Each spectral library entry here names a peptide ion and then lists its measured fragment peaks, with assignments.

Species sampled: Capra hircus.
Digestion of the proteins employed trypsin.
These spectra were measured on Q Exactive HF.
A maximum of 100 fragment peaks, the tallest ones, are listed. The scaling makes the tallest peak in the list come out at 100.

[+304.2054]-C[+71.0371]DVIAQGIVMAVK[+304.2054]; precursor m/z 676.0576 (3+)
101.071 22 Q immonium
104.053 9 M immonium
129.102 8
141.093 6
141.105 6
143.119 9 int(GI-CO)
145.100 13
147.110 16
155.118 6
171.114 6 int(GI)
171.295 7
171.349 7
186.087 16 int(QG)
196.144 5
200.104 20 int(AQ)
201.182 25
203.123 9
203.184 24
205.191 10
219.191 30
221.194 15
227.422 11
231.118 12
240.097 6
257.126 17
299.174 7
305.210 20 cleaved tag
333.184 11
347.180 11
403.725 11
439.238 15
439.750 6
451.316 58 y1+
479.258 14 b1+
531.778 45
550.382 36 y2+
594.280 71 b2+
621.423 32 y3+
623.021 6
665.361 13 a3+
693.349 100 b3+
752.461 22 y4+
778.437 7 a4+
806.438 69 b4+
851.530 17 y5+
877.472 33 b5+
1005.535 13 b6+
1062.549 62 b7+
1175.659 8
2010.584 7
How sure: 0.90